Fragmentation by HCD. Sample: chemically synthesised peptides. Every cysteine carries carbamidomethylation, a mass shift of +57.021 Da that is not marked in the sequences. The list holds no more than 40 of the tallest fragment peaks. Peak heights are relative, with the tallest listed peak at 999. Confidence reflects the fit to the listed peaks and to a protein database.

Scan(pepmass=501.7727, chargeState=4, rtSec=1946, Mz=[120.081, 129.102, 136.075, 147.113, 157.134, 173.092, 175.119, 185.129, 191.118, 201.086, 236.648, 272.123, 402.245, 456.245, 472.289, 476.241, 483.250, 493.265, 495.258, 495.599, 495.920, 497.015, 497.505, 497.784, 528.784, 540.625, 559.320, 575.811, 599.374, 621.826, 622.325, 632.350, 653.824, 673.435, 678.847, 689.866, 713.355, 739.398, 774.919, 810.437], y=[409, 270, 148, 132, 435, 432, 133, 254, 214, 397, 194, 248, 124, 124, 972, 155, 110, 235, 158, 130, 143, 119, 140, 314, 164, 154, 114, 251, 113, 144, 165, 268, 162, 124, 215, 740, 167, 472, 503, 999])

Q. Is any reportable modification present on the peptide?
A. Modifications to report: none.

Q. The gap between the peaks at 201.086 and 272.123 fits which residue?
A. The gap equals 71.037 and corresponds to alanine (A), which has a residue mass of 71.037.

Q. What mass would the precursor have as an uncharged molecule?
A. The expression (m/z − 1.00728) × 4 evaluates to 2003.062 Da.

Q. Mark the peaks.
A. immonium F at 120.081 | y1-H2O at 129.102 | y1 at 147.113 | int(AL-CO) at 157.134 | a2 at 173.092 | int(AL) at 185.129 | b2 at 201.086 | b3 at 272.123 | b5 at 456.245 | y13+++ at 493.265 | y15+++ at 540.625 | y10++ at 575.811 | y11++ at 632.350 | y12++ at 689.866 | y13++ at 739.398 | y14++ at 774.919 | y15++ at 810.437

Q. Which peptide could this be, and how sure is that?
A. AEALAAVDIVSHGKNHPFK (99%)

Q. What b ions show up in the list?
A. b2, b3 and b5.